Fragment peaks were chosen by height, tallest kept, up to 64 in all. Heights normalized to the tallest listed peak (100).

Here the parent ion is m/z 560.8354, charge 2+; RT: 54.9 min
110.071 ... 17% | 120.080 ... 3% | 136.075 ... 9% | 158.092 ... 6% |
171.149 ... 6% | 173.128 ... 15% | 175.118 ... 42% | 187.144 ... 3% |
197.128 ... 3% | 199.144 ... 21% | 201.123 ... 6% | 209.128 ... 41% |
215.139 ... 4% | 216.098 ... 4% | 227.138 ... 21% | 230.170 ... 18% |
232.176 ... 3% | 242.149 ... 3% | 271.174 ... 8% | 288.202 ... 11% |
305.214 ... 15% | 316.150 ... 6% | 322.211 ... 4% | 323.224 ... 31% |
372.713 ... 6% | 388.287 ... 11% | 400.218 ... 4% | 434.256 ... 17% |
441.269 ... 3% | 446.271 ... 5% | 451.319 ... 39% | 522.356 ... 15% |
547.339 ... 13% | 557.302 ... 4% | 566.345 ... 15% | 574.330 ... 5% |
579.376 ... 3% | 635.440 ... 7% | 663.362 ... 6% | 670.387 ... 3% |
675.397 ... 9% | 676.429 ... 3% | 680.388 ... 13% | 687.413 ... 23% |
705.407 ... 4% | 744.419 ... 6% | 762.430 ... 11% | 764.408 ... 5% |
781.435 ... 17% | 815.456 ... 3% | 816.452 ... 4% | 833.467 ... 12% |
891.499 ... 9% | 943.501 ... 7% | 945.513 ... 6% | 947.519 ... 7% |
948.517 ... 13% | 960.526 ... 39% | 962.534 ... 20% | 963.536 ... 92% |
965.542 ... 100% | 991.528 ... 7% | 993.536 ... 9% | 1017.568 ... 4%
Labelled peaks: 175.118 [y1] | 687.413 [y6] | 434.256 [b1] | 305.214 [intact tag] | 547.339 [b2] | 833.467 [b5] | 762.430 [b4] | 288.202 [y2] | 675.397 [b3] | 271.174 [y2-NH3] | 158.092 [y1-NH3] | 744.419 [b4-H2O] | 446.271 [y4] | 574.330 [y5] | 400.218 [internal-IQSA] | 557.302 [y5-NH3] | 670.387 [y6-NH3] | 815.456 [b5-H2O]
Ranking:
- (+304.21)-EIQSALR [99%]
Bonds covered: 6 of 6; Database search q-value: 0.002; Neutral mass: 1119.656 Da; Order taken from the database: none

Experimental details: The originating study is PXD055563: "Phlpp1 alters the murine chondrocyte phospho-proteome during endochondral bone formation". Taxonomy: Mus musculus. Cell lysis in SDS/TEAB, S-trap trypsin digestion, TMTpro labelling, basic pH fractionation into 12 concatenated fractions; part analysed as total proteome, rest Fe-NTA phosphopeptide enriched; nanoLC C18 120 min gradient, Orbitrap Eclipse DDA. The sample: material: chondrocytes; extract: total protein (unenriched); fraction: 11. Proteolysis: trypsin.